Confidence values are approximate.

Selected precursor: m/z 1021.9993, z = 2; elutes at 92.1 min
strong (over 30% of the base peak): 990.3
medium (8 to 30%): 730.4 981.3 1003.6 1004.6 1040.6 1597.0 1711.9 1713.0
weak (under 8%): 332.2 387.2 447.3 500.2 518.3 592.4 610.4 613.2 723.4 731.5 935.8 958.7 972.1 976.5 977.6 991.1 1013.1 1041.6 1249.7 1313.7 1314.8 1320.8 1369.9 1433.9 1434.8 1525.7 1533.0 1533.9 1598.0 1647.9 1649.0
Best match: ITFRPDSADGM[+15.9949]LLYN[+0.9840]GQK (confidence 0.90)
Modifications: oxidation on M11 and deamidation on N15 | Formula: C89H139N23O30S | Intensity explained: 47% | Cleavages seen: 7 of 17 | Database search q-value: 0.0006 | Source protein: Basement membrane-specific heparan sulfate proteoglycan core protein (HSPG2, P98160) | Protein's organism: Homo sapiens | Measured neutral mass: 2041.984 Da | Residues the ladder does not order: I1-R4, P5-D6, S7-D9, G10-L12, G16-K18
Interpreted peaks:
- b9, 1003.6
- b9+i, 1004.6
- b15, 1711.9
- b6, 730.4
- b15+i, 1713.0
- y9, 1040.6
- b14, 1597.0
- y12, 1313.7
- y4, 447.3
- b13, 1433.9
- y3, 332.2
- y5, 610.4
- b14+i, 1598.0
- b13+i, 1434.8
- y9+i, 1041.6
- b6+i, 731.5
- parent-H2O^2, 1013.1
- y12+i, 1314.8
- b12, 1320.8
- b4, 518.3
- y5-H2O, 592.4
- y14, 1525.7
- y6, 723.4

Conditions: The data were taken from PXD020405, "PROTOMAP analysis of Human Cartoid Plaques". The sample analysed here came from Homo sapiens. The sample: material: carotid atherosclerotic plaque tissue; clinical group: carotid atherosclerosis; method: SDS-PAGE in-gel tryptic digest, label-free LC-MS/MS; fraction: gel band 2. Digestion was done with trypsin. These are CID spectra. MS2 resolution: low (0.5 m/z tolerance).